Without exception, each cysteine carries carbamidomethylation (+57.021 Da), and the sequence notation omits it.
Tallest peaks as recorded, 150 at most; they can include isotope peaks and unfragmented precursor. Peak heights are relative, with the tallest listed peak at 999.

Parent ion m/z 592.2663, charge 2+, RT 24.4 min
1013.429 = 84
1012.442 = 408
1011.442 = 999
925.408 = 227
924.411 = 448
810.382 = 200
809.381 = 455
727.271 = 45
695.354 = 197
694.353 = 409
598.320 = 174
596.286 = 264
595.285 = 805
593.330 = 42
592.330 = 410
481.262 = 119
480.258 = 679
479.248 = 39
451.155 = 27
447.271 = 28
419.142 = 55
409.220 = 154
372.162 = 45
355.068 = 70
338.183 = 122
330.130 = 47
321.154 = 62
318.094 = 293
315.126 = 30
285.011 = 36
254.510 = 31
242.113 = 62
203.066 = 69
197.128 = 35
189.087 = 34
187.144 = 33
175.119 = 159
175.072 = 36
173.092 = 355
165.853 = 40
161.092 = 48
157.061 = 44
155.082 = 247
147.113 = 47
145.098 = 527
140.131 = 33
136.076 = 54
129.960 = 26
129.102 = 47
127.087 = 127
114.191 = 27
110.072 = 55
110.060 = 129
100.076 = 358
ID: ATSDDVDAAYR (prob. 99%)
Mods: none; Calculated mass: 1182.5153 Da; Error: +2.3 ppm; Intensity explained: 79%; Cleavages seen: 9 of 10; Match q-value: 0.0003; Organism: Bacillus amyloliquefaciens; Neutral mass: 1182.518 Da
Assigned peaks: [(1011.44, "y9"), (595.29, "y5"), (480.26, "y4"), (145.10, "a2"), (809.38, "y7"), (924.41, "y8"), (694.35, "y6"), (1012.44, "y9 isotope"), (173.09, "b2"), (318.09, "internal-SDD"), (596.29, "y5 isotope"), (155.08, "b2-H2O"), (925.41, "y8 isotope"), (810.38, "y7 isotope"), (695.35, "y6 isotope"), (175.12, "y1"), (409.22, "y3"), (338.18, "y2"), (481.26, "y4 isotope"), (203.07, "internal-SD"), (242.11, "b3-H2O"), (321.15, "y2-NH3"), (419.14, "internal-TSDD"), (136.08, "imm(Y)"), (161.09, "internal-TS-CO"), (330.13, "internal-DDV"), (175.07, "internal-SD-CO"), (189.09, "internal-TS")]

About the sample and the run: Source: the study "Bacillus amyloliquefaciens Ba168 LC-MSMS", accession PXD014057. Derived from Bacillus amyloliquefaciens. Shotgun proteomic profiling of the secreted proteins of the biocontrol strain Bacillus amyloliquefaciens Ba168 to identify antimicrobial proteins active against apple blue mold (Penicillium expansum). A single culture supernatant protein sample was analysed; no comparative groups. Proteins were digested with trypsin. The peptides were measured on Q Exactive.